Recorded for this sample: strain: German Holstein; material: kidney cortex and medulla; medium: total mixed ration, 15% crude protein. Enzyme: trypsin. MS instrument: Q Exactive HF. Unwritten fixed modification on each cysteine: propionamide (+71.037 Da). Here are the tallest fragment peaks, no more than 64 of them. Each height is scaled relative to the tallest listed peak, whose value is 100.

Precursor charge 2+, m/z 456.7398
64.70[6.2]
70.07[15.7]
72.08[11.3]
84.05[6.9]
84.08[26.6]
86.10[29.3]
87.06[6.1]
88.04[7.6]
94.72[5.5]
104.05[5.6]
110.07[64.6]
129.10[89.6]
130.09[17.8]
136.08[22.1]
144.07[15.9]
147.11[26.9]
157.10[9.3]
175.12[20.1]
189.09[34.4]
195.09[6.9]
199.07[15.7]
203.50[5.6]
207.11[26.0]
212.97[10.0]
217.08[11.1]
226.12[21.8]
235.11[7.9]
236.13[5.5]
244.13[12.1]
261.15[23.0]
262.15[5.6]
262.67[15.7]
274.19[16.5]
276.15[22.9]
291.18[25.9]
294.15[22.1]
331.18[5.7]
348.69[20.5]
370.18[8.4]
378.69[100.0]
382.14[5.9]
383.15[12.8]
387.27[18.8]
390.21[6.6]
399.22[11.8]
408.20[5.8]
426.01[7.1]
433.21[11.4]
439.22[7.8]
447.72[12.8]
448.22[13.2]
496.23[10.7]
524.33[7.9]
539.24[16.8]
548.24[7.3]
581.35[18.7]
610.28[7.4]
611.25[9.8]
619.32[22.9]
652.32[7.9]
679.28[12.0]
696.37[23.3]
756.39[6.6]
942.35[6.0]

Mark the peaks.
147.11: y1 +K | 261.15: y2 +N | 619.32: y6 | 756.39: y7 +H | 378.69: y7^2 | 157.10: b2 +GV | 294.15: b3 +H | 408.20: b5 +GG | 539.24: b6 +M | 652.32: b7 +I | 130.09: y1-NH3 | 244.13: y2-NH3 | 370.18: y7-NH3^2 | 276.15: b3-H2O | 129.10: a2 | 195.09: int HG | 383.15: int HGGM | 72.08: imm(V) | 84.08: imm(K-NH3) | 86.10: imm(L/I) | 87.06: imm(N) | 104.05: imm(M) | 110.07: imm(H)

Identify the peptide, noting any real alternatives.
1. GVHGGMINK | secure

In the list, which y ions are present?
y1, y2, y6 and y7.

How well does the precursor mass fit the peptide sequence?
Using the theoretical m/z of 456.7396, one obtains an error of +0.4 ppm.

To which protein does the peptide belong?
Profilin-1 (PFN1, P02584), residues 118 to 126 (not unique: other genes encoding it, 1).